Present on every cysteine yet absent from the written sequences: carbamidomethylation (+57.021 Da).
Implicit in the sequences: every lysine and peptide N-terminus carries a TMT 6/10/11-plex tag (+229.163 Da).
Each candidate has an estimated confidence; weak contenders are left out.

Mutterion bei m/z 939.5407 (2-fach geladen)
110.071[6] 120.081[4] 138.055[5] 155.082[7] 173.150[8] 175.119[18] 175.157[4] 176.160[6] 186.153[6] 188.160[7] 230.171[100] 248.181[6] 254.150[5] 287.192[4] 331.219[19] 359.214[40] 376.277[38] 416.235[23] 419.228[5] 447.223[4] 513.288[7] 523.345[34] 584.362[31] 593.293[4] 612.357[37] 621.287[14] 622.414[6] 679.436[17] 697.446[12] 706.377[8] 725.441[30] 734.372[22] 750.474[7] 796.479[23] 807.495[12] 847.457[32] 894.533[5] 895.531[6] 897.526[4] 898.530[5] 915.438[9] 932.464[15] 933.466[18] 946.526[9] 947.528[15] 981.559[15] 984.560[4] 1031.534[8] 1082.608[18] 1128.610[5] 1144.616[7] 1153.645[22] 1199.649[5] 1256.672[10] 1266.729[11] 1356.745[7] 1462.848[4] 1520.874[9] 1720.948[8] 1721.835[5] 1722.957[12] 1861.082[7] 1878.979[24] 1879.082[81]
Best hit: EGPVLATSSGAGVFK
How sure: 99%
Lower-ranked matches: none close
PTMs: only the fixed ones
Formula: C79[13C]8H142N18[15N]2O25
Error: +0.2 ppm
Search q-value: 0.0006
Species: Homo sapiens
Order not fixed by the main ion series: none
Labelled peaks:
120.081  imm(F)
155.082  int. GP
230.171  intact tag
254.150  int. GPV
331.219  a1
359.214  b1
376.277  y1
416.235  b2
513.288  b3
523.345  y2
584.362  a4
612.357  b4
622.414  y3
679.436  y4
697.446  a5
725.441  b5
750.474  y5
796.479  b6
807.495  y6
894.533  y7
897.526  b7
981.559  y8
984.560  b8
1082.608  y9
1128.610  b10
1153.645  y10
1199.649  b11
1256.672  b12
1266.729  y11
1462.848  y13

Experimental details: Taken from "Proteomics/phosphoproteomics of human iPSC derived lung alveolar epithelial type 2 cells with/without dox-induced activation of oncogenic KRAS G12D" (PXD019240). The biological material was derived from Homo sapiens. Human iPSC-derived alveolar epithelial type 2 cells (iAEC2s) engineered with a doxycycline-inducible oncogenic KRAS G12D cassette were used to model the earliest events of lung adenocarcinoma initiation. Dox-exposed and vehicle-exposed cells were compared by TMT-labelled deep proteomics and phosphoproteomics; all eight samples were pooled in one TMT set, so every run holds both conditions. Enzyme: trypsin. MS used: Q Exactive HF-X. Fragments with a clear isotope pattern were recalculated as singly charged ions.